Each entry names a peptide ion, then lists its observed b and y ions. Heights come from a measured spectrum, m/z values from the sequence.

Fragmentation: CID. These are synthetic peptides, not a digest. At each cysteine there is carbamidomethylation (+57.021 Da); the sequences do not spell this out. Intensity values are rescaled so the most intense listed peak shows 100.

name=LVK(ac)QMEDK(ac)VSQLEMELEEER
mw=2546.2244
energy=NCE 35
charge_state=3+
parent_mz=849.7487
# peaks
Mz 304.162 Int 17 y2
Mz 383.265 Int 13 b3
Mz 386.207 Int 4 b6^2
Mz 402.690 Int 2 y6^2
Mz 433.204 Int 46 y3
Mz 468.211 Int 4 y7^2
Mz 511.324 Int 8 b4
Mz 528.773 Int 14 b8^2
Mz 532.732 Int 6 y8^2
Mz 562.247 Int 78 y4
Mz 578.308 Int 17 b9^2
Mz 589.274 Int 17 y9^2
Mz 621.824 Int 5 b10^2
Mz 642.364 Int 17 b5
Mz 653.303 Int 12 y10^2
Mz 675.331 Int 49 y5
Mz 685.853 Int 27 b11^2
Mz 696.819 Int 16 y11^2
Mz 742.395 Int 84 b12^2
Mz 746.353 Int 18 y12^2
Mz 771.407 Int 27 b6
Mz 804.373 Int 58 y6
Mz 806.916 Int 50 b13^2
Mz 831.406 Int 62 y13^2
Mz 872.436 Int 11 b14^2
Mz 886.434 Int 13 b7
Mz 888.920 Int 9 y14^2
Mz 935.414 Int 46 y7
Mz 936.958 Int 100 b15^2
Mz 953.441 Int 4 y15^2
Mz 993.500 Int 59 b16^2
Mz 1056.539 Int 28 b8
Mz 1058.021 Int 25 b17^2
Mz 1064.456 Int 59 y8
Mz 1082.990 Int 5 y17^2
Mz 1122.542 Int 2 b18^2
Mz 1155.608 Int 72 b9
Mz 1168.043 Int 2 y18^2
Mz 1177.541 Int 19 y9
Mz 1187.064 Int 3 b19^2
Mz 1217.577 Int 4 y19^2
Mz 1242.640 Int 10 b10
Mz 1305.599 Int 3 y10
Mz 1370.698 Int 7 b11
Mz 1392.631 Int 12 y11
Mz 1483.782 Int 6 b12
Mz 1491.700 Int 4 y12
Mz 1612.825 Int 5 b13

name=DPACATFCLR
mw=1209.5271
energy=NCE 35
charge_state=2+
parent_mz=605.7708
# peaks
Mz 175.119 Int 2 y1
Mz 213.087 Int 7 b2
Mz 284.124 Int 23 b3
Mz 288.203 Int 6 y2
Mz 444.155 Int 37 b4
Mz 448.234 Int 28 y3
Mz 464.212 Int 6 y7^2
Mz 499.731 Int 13 y8^2
Mz 515.192 Int 32 b5
Mz 548.257 Int 30 y9^2
Mz 595.302 Int 38 y4
Mz 616.240 Int 13 b6
Mz 696.350 Int 71 y5
Mz 763.308 Int 11 b7
Mz 767.387 Int 100 y6
Mz 923.339 Int 6 b8
Mz 927.418 Int 70 y7
Mz 998.455 Int 18 y8
Mz 1036.423 Int 11 b9

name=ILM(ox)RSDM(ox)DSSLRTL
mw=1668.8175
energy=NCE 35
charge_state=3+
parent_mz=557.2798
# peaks
Mz 227.175 Int 8 b2
Mz 233.150 Int 10 y2
Mz 265.660 Int 2 b4^2
Mz 338.703 Int 3 y6^2
Mz 366.689 Int 2 b6^2
Mz 389.251 Int 5 y3
Mz 440.207 Int 12 b7^2
Mz 469.734 Int 6 y8^2
Mz 497.720 Int 11 b8^2
Mz 502.335 Int 14 y4
Mz 527.248 Int 6 y9^2
Mz 530.312 Int 13 b4
Mz 541.236 Int 20 b9^2
Mz 570.764 Int 1 y10^2
Mz 584.752 Int 4 b10^2
Mz 589.367 Int 23 y5
Mz 617.344 Int 2 b5
Mz 641.294 Int 3 b11^2
Mz 648.814 Int 10 y11^2
Mz 676.399 Int 12 y6
Mz 719.345 Int 6 b12^2
Mz 722.332 Int 100 y12^2
Mz 732.371 Int 4 b6
Mz 769.869 Int 17 b13^2
Mz 778.874 Int 18 y13^2
Mz 791.426 Int 7 y7
Mz 879.406 Int 5 b7
Mz 938.461 Int 1 y8

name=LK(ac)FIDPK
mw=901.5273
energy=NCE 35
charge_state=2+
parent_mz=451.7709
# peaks
Mz 147.113 Int 2 y1
Mz 244.166 Int 80 y2
Mz 284.197 Int 15 b2
Mz 359.193 Int 2 y3
Mz 431.265 Int 6 b3
Mz 472.277 Int 1 y4
Mz 544.349 Int 3 b4
Mz 619.345 Int 14 y5
Mz 659.376 Int 100 b5

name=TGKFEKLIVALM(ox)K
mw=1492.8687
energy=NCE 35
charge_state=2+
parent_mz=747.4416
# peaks
Mz 294.148 Int 12 y2
Mz 407.232 Int 12 y3
Mz 434.240 Int 18 b4
Mz 466.304 Int 12 y8^2
Mz 478.269 Int 29 y4
Mz 544.329 Int 6 b10^2
Mz 563.282 Int 24 b5
Mz 577.338 Int 35 y5
Mz 600.871 Int 12 b11^2
Mz 604.360 Int 6 y10^2
Mz 668.407 Int 35 y11^2
Mz 674.389 Int 29 b12^2
Mz 690.422 Int 100 y6
Mz 691.377 Int 88 b6
Mz 696.918 Int 12 y12^2
Mz 803.506 Int 24 y7
Mz 804.461 Int 29 b7
Mz 917.545 Int 24 b8
Mz 931.601 Int 18 y8
Mz 1016.614 Int 41 b9
Mz 1060.643 Int 18 y9
Mz 1087.651 Int 24 b10
Mz 1200.735 Int 29 b11
Mz 1207.712 Int 24 y10

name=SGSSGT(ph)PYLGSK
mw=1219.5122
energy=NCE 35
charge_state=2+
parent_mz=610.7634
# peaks
Mz 232.093 Int 4 b3
Mz 234.145 Int 3 y2
Mz 291.166 Int 21 y3
Mz 319.125 Int 3 b4
Mz 376.146 Int 5 b5
Mz 404.250 Int 20 y4
Mz 423.194 Int 4 y7^2
Mz 451.705 Int 2 y8^2
Mz 495.221 Int 17 y9^2
Mz 538.737 Int 100 y10^2
Mz 557.160 Int 10 b6
Mz 567.314 Int 14 y5
Mz 664.366 Int 67 y6
Mz 817.276 Int 5 b8
Mz 845.380 Int 14 y7
Mz 902.402 Int 24 y8
Mz 930.360 Int 4 b9
Mz 987.382 Int 2 b10
Mz 989.434 Int 14 y9
Mz 1074.414 Int 5 b11
Mz 1076.466 Int 3 y10

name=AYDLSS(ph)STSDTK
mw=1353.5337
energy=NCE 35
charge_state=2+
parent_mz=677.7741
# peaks
Mz 235.108 Int 20 b2
Mz 248.160 Int 21 y2
Mz 350.135 Int 100 b3
Mz 363.187 Int 15 y3
Mz 403.152 Int 31 y7^2
Mz 446.668 Int 7 y8^2
Mz 450.219 Int 52 y4
Mz 463.219 Int 50 b4
Mz 503.210 Int 7 y9^2
Mz 550.251 Int 31 b5
Mz 551.267 Int 33 y5
Mz 560.724 Int 20 y10^2
Mz 638.299 Int 41 y6
Mz 642.256 Int 27 y11^2
Mz 805.298 Int 47 y7
Mz 892.330 Int 76 y8
Mz 905.329 Int 3 b8
Mz 992.361 Int 6 b9
Mz 1005.414 Int 36 y9
Mz 1107.388 Int 26 b10
Mz 1120.441 Int 61 y10
Mz 1208.435 Int 6 b11

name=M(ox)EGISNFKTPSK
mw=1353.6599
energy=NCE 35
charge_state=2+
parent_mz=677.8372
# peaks
Mz 234.145 Int 2 y2
Mz 277.085 Int 20 b2
Mz 331.198 Int 25 y3
Mz 334.107 Int 18 b3
Mz 432.245 Int 24 y4
Mz 447.191 Int 19 b4
Mz 454.745 Int 2 y8^2
Mz 511.287 Int 2 y9^2
Mz 534.223 Int 21 b5
Mz 539.798 Int 4 y10^2
Mz 560.340 Int 11 y5
Mz 561.268 Int 1 b10^2
Mz 604.320 Int 2 y11^2
Mz 604.784 Int 6 b11^2
Mz 648.266 Int 8 b6
Mz 795.334 Int 2 b7
Mz 821.452 Int 32 y7
Mz 908.484 Int 100 y8
Mz 923.429 Int 16 b8
Mz 1021.568 Int 11 y9
Mz 1024.477 Int 21 b9
Mz 1078.589 Int 38 y10
Mz 1121.530 Int 1 b10
Mz 1207.632 Int 7 y11
Mz 1208.562 Int 8 b11

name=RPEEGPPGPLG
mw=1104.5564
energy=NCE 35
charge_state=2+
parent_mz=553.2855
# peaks
Mz 254.161 Int 4 b2
Mz 286.176 Int 11 y3
Mz 333.664 Int 1 b6^2
Mz 343.198 Int 2 y4
Mz 382.190 Int 1 b7^2
Mz 383.204 Int 3 b3
Mz 410.701 Int 6 b8^2
Mz 440.250 Int 11 y5
Mz 459.227 Int 34 b9^2
Mz 512.246 Int 8 b4
Mz 515.769 Int 100 b10^2
Mz 537.303 Int 9 y6
Mz 569.268 Int 8 b5
Mz 594.325 Int 6 y7
Mz 666.321 Int 9 b6
Mz 723.367 Int 2 y8
Mz 763.373 Int 2 b7
Mz 820.395 Int 27 b8
Mz 852.410 Int 2 y9

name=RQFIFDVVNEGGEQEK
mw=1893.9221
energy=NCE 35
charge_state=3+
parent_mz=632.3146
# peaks
Mz 276.155 Int 6 y2
Mz 388.675 Int 3 y7^2
Mz 404.214 Int 18 y3
Mz 432.235 Int 2 b3
Mz 445.696 Int 35 y8^2
Mz 453.745 Int 68 b7^2
Mz 495.230 Int 27 y9^2
Mz 503.279 Int 100 b8^2
Mz 533.257 Int 10 y4
Mz 544.765 Int 4 y10^2
Mz 545.319 Int 13 b4
Mz 560.301 Int 32 b9^2
Mz 590.278 Int 29 y5
Mz 602.278 Int 5 y11^2
Mz 624.822 Int 87 b10^2
Mz 647.299 Int 88 y6
Mz 653.333 Int 27 b11^2
Mz 675.812 Int 2 y12^2
Mz 681.844 Int 12 b12^2
Mz 692.388 Int 6 b5
Mz 732.354 Int 2 y13^2
Mz 746.365 Int 31 b13^2
Mz 776.342 Int 28 y7
Mz 805.888 Int 1 y14^2
Mz 807.415 Int 20 b6
Mz 810.394 Int 21 b14^2
Mz 874.916 Int 36 b15^2
Mz 890.385 Int 78 y8
Mz 906.483 Int 57 b7
Mz 989.453 Int 12 y9
Mz 1005.552 Int 33 b8
Mz 1088.522 Int 1 y10
Mz 1119.595 Int 4 b9